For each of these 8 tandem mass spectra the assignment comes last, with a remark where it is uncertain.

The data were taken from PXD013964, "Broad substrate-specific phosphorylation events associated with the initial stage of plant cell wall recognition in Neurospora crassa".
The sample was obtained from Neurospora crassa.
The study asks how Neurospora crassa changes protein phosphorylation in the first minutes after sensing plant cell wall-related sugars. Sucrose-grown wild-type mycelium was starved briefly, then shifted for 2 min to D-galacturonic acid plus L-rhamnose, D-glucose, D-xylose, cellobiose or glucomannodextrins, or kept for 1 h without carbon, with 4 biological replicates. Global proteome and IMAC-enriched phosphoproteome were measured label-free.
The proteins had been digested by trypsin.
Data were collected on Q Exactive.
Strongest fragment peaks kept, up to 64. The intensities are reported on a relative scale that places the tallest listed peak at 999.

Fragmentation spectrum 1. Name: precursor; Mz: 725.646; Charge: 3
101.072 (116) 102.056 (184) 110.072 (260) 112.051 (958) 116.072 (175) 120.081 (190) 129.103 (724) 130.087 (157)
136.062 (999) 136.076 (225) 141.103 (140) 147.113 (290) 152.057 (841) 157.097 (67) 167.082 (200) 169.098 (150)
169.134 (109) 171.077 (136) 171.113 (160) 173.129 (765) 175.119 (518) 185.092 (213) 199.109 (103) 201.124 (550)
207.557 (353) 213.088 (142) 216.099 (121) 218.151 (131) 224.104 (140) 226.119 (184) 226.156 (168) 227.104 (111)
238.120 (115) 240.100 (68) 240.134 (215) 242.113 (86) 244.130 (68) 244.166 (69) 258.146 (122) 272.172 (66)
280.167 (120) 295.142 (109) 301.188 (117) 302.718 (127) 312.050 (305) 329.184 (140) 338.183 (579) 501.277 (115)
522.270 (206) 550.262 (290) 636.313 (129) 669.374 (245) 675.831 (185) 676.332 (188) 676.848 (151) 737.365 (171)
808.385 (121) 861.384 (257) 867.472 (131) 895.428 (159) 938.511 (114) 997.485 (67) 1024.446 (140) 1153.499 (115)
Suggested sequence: LSGAPDPM[+15.9949]S[+79.9663]PGATSATNPSYR with an M+2 precursor
Certainty: 0.60
Other possibilities: LSGAPDPM[+15.9949]SPGAT[+79.9663]SATNPSYR with an M+2 precursor, probability 0.35
The peaks do not settle the modification site.
Measured neutral mass: 2173.916 Da (M+2 peak)
Annotation for the leading candidate:
101.072 (116)[?] 102.056 (184)[?] 110.072 (260)[?] 112.051 (958)[?] 116.072 (175)[?] 120.081 (190)[?] 129.103 (724)[?] 130.087 (157)[?]
136.062 (999)[?] 136.076 (225)[imm Y] 141.103 (140)[?] 147.113 (290)[?] 152.057 (841)[?] 157.097 (67)[?] 167.082 (200)[?] 169.098 (150)[?]
169.134 (109)[?] 171.077 (136)[?] 171.113 (160)[?] 173.129 (765)[a2] 175.119 (518)[y1] 185.092 (213)[?] 199.109 (103)[?] 201.124 (550)[b2]
207.557 (353)[?] 213.088 (142)[?] 216.099 (121)[int SGA] 218.151 (131)[?] 224.104 (140)[?] 226.119 (184)[int GAP] 226.156 (168)[?] 227.104 (111)[?]
238.120 (115)[?] 240.100 (68)[?] 240.134 (215)[b3-18] 242.113 (86)[?] 244.130 (68)[?] 244.166 (69)[?] 258.146 (122)[b3] 272.172 (66)[?]
280.167 (120)[?] 295.142 (109)[?] 301.188 (117)[a4] 302.718 (127)[?] 312.050 (305)[?] 329.184 (140)[b4] 338.183 (579)[y2] 501.277 (115)[?]
522.270 (206)[y4] 550.262 (290)[?] 636.313 (129)[y5] 669.374 (245)[?] 675.831 (185)[?] 676.332 (188)[?] 676.848 (151)[?] 737.365 (171)[y6]
808.385 (121)[?] 861.384 (257)[?] 867.472 (131)[?] 895.428 (159)[y8] 938.511 (114)[?] 997.485 (67)[?] 1024.446 (140)[?] 1153.499 (115)[?]

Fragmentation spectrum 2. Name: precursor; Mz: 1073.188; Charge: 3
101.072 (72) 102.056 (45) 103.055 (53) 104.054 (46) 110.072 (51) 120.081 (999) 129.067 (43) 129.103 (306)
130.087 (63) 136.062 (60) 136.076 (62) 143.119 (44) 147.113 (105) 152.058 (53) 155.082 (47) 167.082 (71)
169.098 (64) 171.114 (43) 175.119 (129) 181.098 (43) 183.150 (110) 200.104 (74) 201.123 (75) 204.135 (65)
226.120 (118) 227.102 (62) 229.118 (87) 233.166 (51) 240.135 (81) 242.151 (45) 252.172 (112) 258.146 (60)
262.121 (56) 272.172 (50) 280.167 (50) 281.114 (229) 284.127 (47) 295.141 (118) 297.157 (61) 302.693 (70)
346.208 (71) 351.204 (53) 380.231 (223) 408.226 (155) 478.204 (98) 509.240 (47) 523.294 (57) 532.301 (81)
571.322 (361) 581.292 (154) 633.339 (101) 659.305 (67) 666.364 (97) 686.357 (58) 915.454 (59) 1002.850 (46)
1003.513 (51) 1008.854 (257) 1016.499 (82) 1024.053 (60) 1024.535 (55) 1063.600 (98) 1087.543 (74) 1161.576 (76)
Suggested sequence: GAS[+79.9663]PIPGAPADLSAGSFLQAQLATTQDPQAQK with an M+1 precursor
Certainty: 0.60
Other possibilities: GASPIPGAPADLS[+79.9663]AGSFLQAQLATTQDPQAQK with an M+1 precursor, probability 0.15; GASPIPGAPADLSAGS[+79.9663]FLQAQLATTQDPQAQK with an M+1 precursor, probability 0.10; something else, probability 0.15
The peaks do not settle the modification site.
Measured neutral mass: 3216.542 Da (M+1 peak)
Annotation for the leading candidate:
101.072 (72)[a2] 102.056 (45)[?] 103.055 (53)[?] 104.054 (46)[?] 110.072 (51)[?] 120.081 (999)[imm F] 129.067 (43)[b2] 129.103 (306)[y1-18]
130.087 (63)[y1-17] 136.062 (60)[?] 136.076 (62)[?] 143.119 (44)[?] 147.113 (105)[y1] 152.058 (53)[?] 155.082 (47)[?] 167.082 (71)[?]
169.098 (64)[?] 171.114 (43)[?] 175.119 (129)[?] 181.098 (43)[?] 183.150 (110)[?] 200.104 (74)[?] 201.123 (75)[?] 204.135 (65)[?]
226.120 (118)[int PGA] 227.102 (62)[?] 229.118 (87)[?] 233.166 (51)[?] 240.135 (81)[int APA] 242.151 (45)[?] 252.172 (112)[?] 258.146 (60)[y2-17]
262.121 (56)[?] 272.172 (50)[?] 280.167 (50)[?] 281.114 (229)[?] 284.127 (47)[int PAD] 295.141 (118)[b4-98] 297.157 (61)[int PQA] 302.693 (70)[?]
346.208 (71)[y3] 351.204 (53)[?] 380.231 (223)[?] 408.226 (155)[b5-98] 478.204 (98)[?] 509.240 (47)[int PGAPAD] 523.294 (57)[?] 532.301 (81)[?]
571.322 (361)[y5] 581.292 (154)[?] 633.339 (101)[b8-98] 659.305 (67)[?] 666.364 (97)[?] 686.357 (58)[y6] 915.454 (59)[y8] 1002.850 (46)[?]
1003.513 (51)[?] 1008.854 (257)[?] 1016.499 (82)[y9] 1024.053 (60)[?] 1024.535 (55)[?] 1063.600 (98)[?] 1087.543 (74)[y10] 1161.576 (76)[?]

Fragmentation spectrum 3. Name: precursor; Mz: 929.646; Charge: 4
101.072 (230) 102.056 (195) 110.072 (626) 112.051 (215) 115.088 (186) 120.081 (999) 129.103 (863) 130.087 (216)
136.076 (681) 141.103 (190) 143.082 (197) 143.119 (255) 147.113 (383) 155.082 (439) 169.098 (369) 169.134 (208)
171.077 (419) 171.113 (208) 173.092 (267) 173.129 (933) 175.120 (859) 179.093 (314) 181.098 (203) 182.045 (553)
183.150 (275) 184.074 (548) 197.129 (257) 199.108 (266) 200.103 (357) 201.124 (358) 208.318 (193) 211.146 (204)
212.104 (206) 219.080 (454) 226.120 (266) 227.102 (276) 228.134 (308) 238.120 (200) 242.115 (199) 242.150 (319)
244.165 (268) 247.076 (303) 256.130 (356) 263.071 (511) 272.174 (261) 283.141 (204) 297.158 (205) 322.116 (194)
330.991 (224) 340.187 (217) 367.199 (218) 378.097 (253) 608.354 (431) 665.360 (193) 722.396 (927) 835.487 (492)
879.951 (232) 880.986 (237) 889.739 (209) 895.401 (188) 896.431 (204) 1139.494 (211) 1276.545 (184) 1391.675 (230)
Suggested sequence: DM[+15.9949]DSATAAGLPGTSSGEQSGGGHHPGSMS[+79.9663]DIPEIAHR with an M+2 precursor
Certainty: 0.20
Other possibilities: DM[+15.9949]DSATAAGLPGTSSGEQSGGGHHPGS[+79.9663]MSDIPEIAHR with an M+2 precursor, probability 0.15; DM[+15.9949]DSATAAGLPGTSSGEQS[+79.9663]GGGHHPGSMSDIPEIAHR with an M+2 precursor, probability 0.05; DM[+15.9949]DSAT[+79.9663]AAGLPGTSSGEQSGGGHHPGSMSDIPEIAHR with an M+2 precursor, probability 0.05; something else, probability 0.55
The peaks do not settle the modification site.
Measured neutral mass: 3714.555 Da (M+2 peak)
Annotation for the leading candidate:
101.072 (230)[imm Q] 102.056 (195)[imm E] 110.072 (626)[imm H] 112.051 (215)[?] 115.088 (186)[?] 120.081 (999)[?] 129.103 (863)[?] 130.087 (216)[?]
136.076 (681)[?] 141.103 (190)[?] 143.082 (197)[?] 143.119 (255)[?] 147.113 (383)[?] 155.082 (439)[?] 169.098 (369)[?] 169.134 (208)[?]
171.077 (419)[?] 171.113 (208)[?] 173.092 (267)[?] 173.129 (933)[?] 175.120 (859)[y1] 179.093 (314)[?] 181.098 (203)[?] 182.045 (553)[?]
183.150 (275)[?] 184.074 (548)[?] 197.129 (257)[?] 199.108 (266)[?] 200.103 (357)[?] 201.124 (358)[?] 208.318 (193)[?] 211.146 (204)[?]
212.104 (206)[?] 219.080 (454)[?] 226.120 (266)[?] 227.102 (276)[?] 228.134 (308)[?] 238.120 (200)[?] 242.115 (199)[?] 242.150 (319)[?]
244.165 (268)[?] 247.076 (303)[?] 256.130 (356)[?] 263.071 (511)[b2] 272.174 (261)[?] 283.141 (204)[?] 297.158 (205)[?] 322.116 (194)[?]
330.991 (224)[?] 340.187 (217)[?] 367.199 (218)[?] 378.097 (253)[b3] 608.354 (431)[?] 665.360 (193)[?] 722.396 (927)[y6] 835.487 (492)[y7]
879.951 (232)[?] 880.986 (237)[?] 889.739 (209)[?] 895.401 (188)[?] 896.431 (204)[?] 1139.494 (211)[?] 1276.545 (184)[?] 1391.675 (230)[y13-98]

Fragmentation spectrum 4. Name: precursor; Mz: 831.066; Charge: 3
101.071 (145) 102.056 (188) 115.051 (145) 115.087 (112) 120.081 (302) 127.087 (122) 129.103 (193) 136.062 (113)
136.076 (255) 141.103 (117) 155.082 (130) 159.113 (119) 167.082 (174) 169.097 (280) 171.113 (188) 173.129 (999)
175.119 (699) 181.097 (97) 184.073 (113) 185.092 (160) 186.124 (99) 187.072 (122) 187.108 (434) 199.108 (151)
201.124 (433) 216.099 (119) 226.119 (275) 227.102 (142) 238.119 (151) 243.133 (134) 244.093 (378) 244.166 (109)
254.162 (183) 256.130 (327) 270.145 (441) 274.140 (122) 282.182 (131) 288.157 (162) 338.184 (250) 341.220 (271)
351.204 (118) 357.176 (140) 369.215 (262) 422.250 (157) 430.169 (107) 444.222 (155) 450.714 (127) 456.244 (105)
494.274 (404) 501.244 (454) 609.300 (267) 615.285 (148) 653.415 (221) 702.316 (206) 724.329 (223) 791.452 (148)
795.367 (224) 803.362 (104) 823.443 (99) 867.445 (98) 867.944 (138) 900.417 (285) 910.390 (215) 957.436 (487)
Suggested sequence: SISVSPALSGLGS[+79.9663]PSLGPTSNGPGDR with an M+1 precursor
Certainty: 0.65
Other possibilities: SISVSPALS[+79.9663]GLGSPSLGPTSNGPGDR with an M+1 precursor, probability 0.10; SISVSPALSGLGSPS[+79.9663]LGPTSNGPGDR with an M+1 precursor, probability 0.10; SISVS[+79.9663]PALSGLGSPSLGPTSNGPGDR with an M+1 precursor, probability 0.05
The peaks do not settle the modification site.
Measured neutral mass: 2490.176 Da (M+1 peak)
Annotation for the leading candidate:
101.071 (145)[?] 102.056 (188)[?] 115.051 (145)[?] 115.087 (112)[?] 120.081 (302)[?] 127.087 (122)[?] 129.103 (193)[?] 136.062 (113)[?]
136.076 (255)[?] 141.103 (117)[?] 155.082 (130)[?] 159.113 (119)[?] 167.082 (174)[?] 169.097 (280)[?] 171.113 (188)[?] 173.129 (999)[a2]
175.119 (699)[y1] 181.097 (97)[?] 184.073 (113)[?] 185.092 (160)[?] 186.124 (99)[?] 187.072 (122)[?] 187.108 (434)[?] 199.108 (151)[?]
201.124 (433)[b2] 216.099 (119)[?] 226.119 (275)[?] 227.102 (142)[?] 238.119 (151)[int SPA-18] 243.133 (134)[?] 244.093 (378)[?] 244.166 (109)[?]
254.162 (183)[?] 256.130 (327)[int SPA] 270.145 (441)[b3-18] 274.140 (122)[int SVS] 282.182 (131)[int PAL] 288.157 (162)[b3] 338.184 (250)[?] 341.220 (271)[?]
351.204 (118)[?] 357.176 (140)[?] 369.215 (262)[b4-18] 422.250 (157)[?] 430.169 (107)[?] 444.222 (155)[y4] 450.714 (127)[y9^2] 456.244 (105)[b5-18]
494.274 (404)[?] 501.244 (454)[y5] 609.300 (267)[?] 615.285 (148)[y6] 653.415 (221)[?] 702.316 (206)[y7] 724.329 (223)[?] 791.452 (148)[?]
795.367 (224)[?] 803.362 (104)[y8] 823.443 (99)[?] 867.445 (98)[?] 867.944 (138)[?] 900.417 (285)[y9] 910.390 (215)[?] 957.436 (487)[y10]

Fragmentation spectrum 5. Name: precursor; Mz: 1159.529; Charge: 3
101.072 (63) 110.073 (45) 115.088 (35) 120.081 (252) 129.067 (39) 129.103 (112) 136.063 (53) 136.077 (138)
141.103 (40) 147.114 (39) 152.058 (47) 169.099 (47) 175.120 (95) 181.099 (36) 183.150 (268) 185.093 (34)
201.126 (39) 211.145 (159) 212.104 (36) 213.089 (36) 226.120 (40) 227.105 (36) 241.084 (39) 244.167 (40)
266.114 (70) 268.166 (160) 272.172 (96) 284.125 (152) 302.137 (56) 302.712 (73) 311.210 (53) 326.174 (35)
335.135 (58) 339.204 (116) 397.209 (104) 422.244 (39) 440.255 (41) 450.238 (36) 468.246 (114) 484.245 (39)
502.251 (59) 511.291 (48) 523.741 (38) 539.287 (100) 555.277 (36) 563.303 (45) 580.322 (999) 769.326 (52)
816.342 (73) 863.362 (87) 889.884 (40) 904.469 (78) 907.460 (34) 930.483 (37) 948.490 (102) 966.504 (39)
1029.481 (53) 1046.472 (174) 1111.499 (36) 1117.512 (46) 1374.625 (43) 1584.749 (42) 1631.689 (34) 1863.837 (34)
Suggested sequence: YGNADADRPPVNMDDFIPLGAEAPSTT[+79.9663]PPNPR with an M+1 precursor
Certainty: 0.40
Other possibilities: YGNADADRPPVNMDDFIPLGAEAPS[+79.9663]TTPPNPR with an M+1 precursor, probability 0.35; YGNADADRPPVNMDDFIPLGAEAPST[+79.9663]TPPNPR with an M+1 precursor, probability 0.10
The peaks do not settle the modification site.
Measured neutral mass: 3475.565 Da (M+1 peak)
Annotation for the leading candidate:
101.072 (63)[int GA-28] 110.073 (45)[?] 115.088 (35)[?] 120.081 (252)[imm F] 129.067 (39)[int GA] 129.103 (112)[?] 136.063 (53)[?] 136.077 (138)[imm Y]
141.103 (40)[int AP-28] 147.114 (39)[?] 152.058 (47)[?] 169.099 (47)[int AP] 175.120 (95)[y1] 181.099 (36)[?] 183.150 (268)[int IP-28] 185.093 (34)[int PS]
201.126 (39)[?] 211.145 (159)[int IP] 212.104 (36)[int PN] 213.089 (36)[?] 226.120 (40)[?] 227.105 (36)[?] 241.084 (39)[?] 244.167 (40)[?]
266.114 (70)[?] 268.166 (160)[int PLG] 272.172 (96)[y2] 284.125 (152)[?] 302.137 (56)[?] 302.712 (73)[?] 311.210 (53)[?] 326.174 (35)[?]
335.135 (58)[b3] 339.204 (116)[int PLGA] 397.209 (104)[?] 422.244 (39)[?] 440.255 (41)[?] 450.238 (36)[?] 468.246 (114)[int PLGAE] 484.245 (39)[?]
502.251 (59)[?] 511.291 (48)[?] 523.741 (38)[y9^2] 539.287 (100)[int PLGAEA] 555.277 (36)[?] 563.303 (45)[y5-17] 580.322 (999)[y5] 769.326 (52)[?]
816.342 (73)[b15^2] 863.362 (87)[b8] 889.884 (40)[b16^2] 904.469 (78)[?] 907.460 (34)[?] 930.483 (37)[?] 948.490 (102)[y9-98] 966.504 (39)[?]
1029.481 (53)[y19-17^2] 1046.472 (174)[y9] 1111.499 (36)[?] 1117.512 (46)[y10] 1374.625 (43)[y13] 1584.749 (42)[y15] 1631.689 (34)[b15] 1863.837 (34)[?]

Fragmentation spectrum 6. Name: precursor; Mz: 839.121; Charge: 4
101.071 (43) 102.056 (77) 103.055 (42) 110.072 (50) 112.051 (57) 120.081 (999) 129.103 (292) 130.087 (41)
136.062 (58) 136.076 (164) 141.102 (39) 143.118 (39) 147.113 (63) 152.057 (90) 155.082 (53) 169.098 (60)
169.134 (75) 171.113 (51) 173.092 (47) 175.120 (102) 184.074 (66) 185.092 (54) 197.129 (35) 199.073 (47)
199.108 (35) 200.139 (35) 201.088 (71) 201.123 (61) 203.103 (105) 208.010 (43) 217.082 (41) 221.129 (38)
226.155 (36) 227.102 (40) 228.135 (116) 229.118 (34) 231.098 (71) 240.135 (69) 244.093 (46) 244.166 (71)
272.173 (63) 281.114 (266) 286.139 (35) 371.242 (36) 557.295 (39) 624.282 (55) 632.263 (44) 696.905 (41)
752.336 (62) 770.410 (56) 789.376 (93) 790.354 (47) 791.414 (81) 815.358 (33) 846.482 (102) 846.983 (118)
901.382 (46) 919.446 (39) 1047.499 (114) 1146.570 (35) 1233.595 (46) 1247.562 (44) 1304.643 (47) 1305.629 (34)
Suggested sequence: TEPHSGNVS[+79.9663]EAGDLASTTDVASVGAADDDKEVK with an M+1 precursor
Certainty: 0.35
Other possibilities: TEPHS[+79.9663]GNVSEAGDLASTTDVASVGAADDDKEVK with an M+1 precursor, probability 0.30; TEPHSGNVSEAGDLAS[+79.9663]TTDVASVGAADDDKEVK with an M+1 precursor, probability 0.10; TEPHSGNVSEAGDLASTT[+79.9663]DVASVGAADDDKEVK with an M+1 precursor, probability 0.05; something else, probability 0.20
The peaks do not settle the modification site.
Measured neutral mass: 3352.455 Da (M+1 peak)
Annotation for the leading candidate:
101.071 (43)[?] 102.056 (77)[imm E] 103.055 (42)[?] 110.072 (50)[imm H] 112.051 (57)[?] 120.081 (999)[?] 129.103 (292)[y1-18] 130.087 (41)[y1-17]
136.062 (58)[?] 136.076 (164)[?] 141.102 (39)[?] 143.118 (39)[?] 147.113 (63)[y1] 152.057 (90)[?] 155.082 (53)[?] 169.098 (60)[?]
169.134 (75)[?] 171.113 (51)[?] 173.092 (47)[?] 175.120 (102)[?] 184.074 (66)[?] 185.092 (54)[?] 197.129 (35)[?] 199.073 (47)[?]
199.108 (35)[?] 200.139 (35)[?] 201.088 (71)[?] 201.123 (61)[?] 203.103 (105)[a2] 208.010 (43)[?] 217.082 (41)[?] 221.129 (38)[?]
226.155 (36)[?] 227.102 (40)[?] 228.135 (116)[?] 229.118 (34)[?] 231.098 (71)[b2] 240.135 (69)[?] 244.093 (46)[?] 244.166 (71)[?]
272.173 (63)[?] 281.114 (266)[?] 286.139 (35)[?] 371.242 (36)[?] 557.295 (39)[?] 624.282 (55)[?] 632.263 (44)[b13-98^2] 696.905 (41)[?]
752.336 (62)[?] 770.410 (56)[?] 789.376 (93)[?] 790.354 (47)[?] 791.414 (81)[?] 815.358 (33)[?] 846.482 (102)[?] 846.983 (118)[?]
901.382 (46)[?] 919.446 (39)[y8] 1047.499 (114)[y10] 1146.570 (35)[y11] 1233.595 (46)[y12] 1247.562 (44)[?] 1304.643 (47)[y13] 1305.629 (34)[?]

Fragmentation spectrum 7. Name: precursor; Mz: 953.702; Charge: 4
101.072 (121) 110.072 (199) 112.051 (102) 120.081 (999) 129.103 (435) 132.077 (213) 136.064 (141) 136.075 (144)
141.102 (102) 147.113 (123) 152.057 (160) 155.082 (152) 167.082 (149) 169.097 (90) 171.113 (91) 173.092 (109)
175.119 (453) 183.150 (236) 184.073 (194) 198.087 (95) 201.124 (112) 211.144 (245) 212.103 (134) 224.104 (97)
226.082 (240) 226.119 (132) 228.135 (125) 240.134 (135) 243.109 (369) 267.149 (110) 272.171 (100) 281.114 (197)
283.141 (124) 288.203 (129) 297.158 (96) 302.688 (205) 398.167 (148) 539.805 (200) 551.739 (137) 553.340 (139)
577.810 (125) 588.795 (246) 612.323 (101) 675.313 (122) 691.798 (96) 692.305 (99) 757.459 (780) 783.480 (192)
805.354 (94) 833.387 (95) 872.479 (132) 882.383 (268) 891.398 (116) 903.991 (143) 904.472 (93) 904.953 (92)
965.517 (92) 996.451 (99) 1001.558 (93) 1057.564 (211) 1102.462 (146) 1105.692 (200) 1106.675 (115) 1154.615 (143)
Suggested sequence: FFSGHDDGRT[+79.9663]PIAAGATPIVQSALS[+79.9663]PGGADPTTAVLR with an M+1 precursor
Certainty: 0.35
Other possibilities: FFS[+79.9663]GHDDGRTPIAAGATPIVQSALS[+79.9663]PGGADPTTAVLR with an M+1 precursor, probability 0.25; FFSGHDDGRTPIAAGAT[+79.9663]PIVQSALS[+79.9663]PGGADPTTAVLR with an M+1 precursor, probability 0.10; FFSGHDDGRT[+79.9663]PIAAGAT[+79.9663]PIVQSALSPGGADPTTAVLR with an M+1 precursor, probability 0.05; something else, probability 0.25
The peaks do not settle the modification site.
Measured neutral mass: 3810.779 Da (M+1 peak)
Annotation for the leading candidate:
101.072 (121)[imm Q] 110.072 (199)[imm H] 112.051 (102)[?] 120.081 (999)[imm F] 129.103 (435)[?] 132.077 (213)[?] 136.064 (141)[?] 136.075 (144)[?]
141.102 (102)[?] 147.113 (123)[?] 152.057 (160)[?] 155.082 (152)[?] 167.082 (149)[?] 169.097 (90)[?] 171.113 (91)[?] 173.092 (109)[?]
175.119 (453)[y1] 183.150 (236)[?] 184.073 (194)[?] 198.087 (95)[?] 201.124 (112)[?] 211.144 (245)[?] 212.103 (134)[int PGG] 224.104 (97)[?]
226.082 (240)[?] 226.119 (132)[?] 228.135 (125)[?] 240.134 (135)[?] 243.109 (369)[?] 267.149 (110)[a2] 272.171 (100)[?] 281.114 (197)[?]
283.141 (124)[int PGGA] 288.203 (129)[y2] 297.158 (96)[?] 302.688 (205)[?] 398.167 (148)[int PGGAD] 539.805 (200)[?] 551.739 (137)[b10-98^2] 553.340 (139)[?]
577.810 (125)[y12^2] 588.795 (246)[?] 612.323 (101)[y13-98^2] 675.313 (122)[?] 691.798 (96)[?] 692.305 (99)[?] 757.459 (780)[y7] 783.480 (192)[?]
805.354 (94)[b15^2] 833.387 (95)[?] 872.479 (132)[y8] 882.383 (268)[b17-18^2] 891.398 (116)[b17^2] 903.991 (143)[?] 904.472 (93)[?] 904.953 (92)[?]
965.517 (92)[?] 996.451 (99)[b19^2] 1001.558 (93)[?] 1057.564 (211)[y11] 1102.462 (146)[b10-98] 1105.692 (200)[?] 1106.675 (115)[?] 1154.615 (143)[y12]

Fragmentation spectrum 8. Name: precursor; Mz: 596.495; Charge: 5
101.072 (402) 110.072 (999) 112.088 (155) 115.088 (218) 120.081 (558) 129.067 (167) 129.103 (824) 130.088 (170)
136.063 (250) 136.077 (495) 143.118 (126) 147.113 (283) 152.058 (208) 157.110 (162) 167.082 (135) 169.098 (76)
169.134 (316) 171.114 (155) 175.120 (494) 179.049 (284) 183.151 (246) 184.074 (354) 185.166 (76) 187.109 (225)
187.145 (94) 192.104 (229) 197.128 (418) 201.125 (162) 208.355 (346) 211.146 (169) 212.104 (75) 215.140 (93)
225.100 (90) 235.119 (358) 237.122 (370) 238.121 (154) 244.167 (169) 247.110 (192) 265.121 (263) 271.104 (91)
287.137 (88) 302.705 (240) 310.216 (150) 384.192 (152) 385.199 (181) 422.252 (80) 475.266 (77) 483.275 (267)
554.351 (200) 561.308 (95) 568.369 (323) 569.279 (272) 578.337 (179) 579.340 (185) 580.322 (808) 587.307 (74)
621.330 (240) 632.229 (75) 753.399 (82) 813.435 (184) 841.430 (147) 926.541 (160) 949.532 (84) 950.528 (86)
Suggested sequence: unassigned
Measured neutral mass: 2977.439 Da